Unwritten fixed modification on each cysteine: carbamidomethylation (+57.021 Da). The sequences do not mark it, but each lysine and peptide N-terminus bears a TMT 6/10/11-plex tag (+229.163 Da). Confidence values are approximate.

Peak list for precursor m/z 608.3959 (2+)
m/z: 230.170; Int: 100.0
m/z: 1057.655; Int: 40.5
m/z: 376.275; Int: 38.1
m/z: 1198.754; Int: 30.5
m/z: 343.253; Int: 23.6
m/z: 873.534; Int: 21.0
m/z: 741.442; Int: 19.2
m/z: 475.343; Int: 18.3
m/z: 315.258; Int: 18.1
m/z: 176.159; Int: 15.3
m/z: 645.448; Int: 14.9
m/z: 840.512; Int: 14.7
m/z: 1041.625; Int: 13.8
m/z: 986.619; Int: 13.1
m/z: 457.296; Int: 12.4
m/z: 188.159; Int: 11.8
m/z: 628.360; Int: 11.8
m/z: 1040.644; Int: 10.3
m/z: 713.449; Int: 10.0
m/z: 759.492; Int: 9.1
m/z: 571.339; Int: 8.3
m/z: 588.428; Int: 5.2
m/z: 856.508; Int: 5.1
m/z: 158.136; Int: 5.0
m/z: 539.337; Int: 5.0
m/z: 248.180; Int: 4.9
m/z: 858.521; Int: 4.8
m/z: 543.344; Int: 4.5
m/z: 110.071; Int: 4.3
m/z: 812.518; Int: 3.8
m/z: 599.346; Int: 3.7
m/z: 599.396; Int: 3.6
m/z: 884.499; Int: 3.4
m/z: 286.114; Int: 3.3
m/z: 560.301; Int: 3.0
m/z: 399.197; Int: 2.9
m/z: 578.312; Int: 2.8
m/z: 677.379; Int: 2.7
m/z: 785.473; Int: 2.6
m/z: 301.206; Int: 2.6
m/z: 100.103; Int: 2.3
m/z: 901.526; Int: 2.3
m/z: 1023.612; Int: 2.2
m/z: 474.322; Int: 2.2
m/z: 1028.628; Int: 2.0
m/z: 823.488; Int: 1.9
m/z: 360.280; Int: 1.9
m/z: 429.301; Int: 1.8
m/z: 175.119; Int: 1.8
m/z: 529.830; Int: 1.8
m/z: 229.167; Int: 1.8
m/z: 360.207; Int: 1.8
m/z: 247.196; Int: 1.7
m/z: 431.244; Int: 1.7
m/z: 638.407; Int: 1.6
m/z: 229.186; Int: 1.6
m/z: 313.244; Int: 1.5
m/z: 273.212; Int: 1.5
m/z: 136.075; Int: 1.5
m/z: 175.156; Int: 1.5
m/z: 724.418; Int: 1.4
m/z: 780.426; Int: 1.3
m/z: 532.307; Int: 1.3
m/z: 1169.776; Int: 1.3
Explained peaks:
ion	m/z
intact tag	230.170
internal NNG	286.114
a(1)	315.258
b(1)	343.253
y(1)	376.275
internal NNGL	399.197
a(2)	429.301
b(2)	457.296
y(2)	475.343
a(3)	543.344
b(3)	571.339
y(3)	588.428
b(4)	628.360
y(4)	645.448
a(5)	713.449
b(5)-NH3	724.418
b(5)	741.442
y(5)	759.492
a(6)	812.518
b(6)-NH3	823.488
b(6)	840.512
y(6)-NH3	856.508
y(6)	873.534
Peptide: LNNGLVK (prob. 0.99)
Monoisotopic mass: 1214.7753 Da
Precursor error: +1.6 ppm
Explained intensity: 61%
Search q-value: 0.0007
From protein: Uncharacterized protein (NEMVEDRAFT_v1g243450, A7S7W7)
Stretches of unproven order: none

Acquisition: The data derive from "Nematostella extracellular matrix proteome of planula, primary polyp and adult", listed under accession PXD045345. Sample species: Nematostella vectensis. Digestion: trypsin. Spectra from Q Exactive.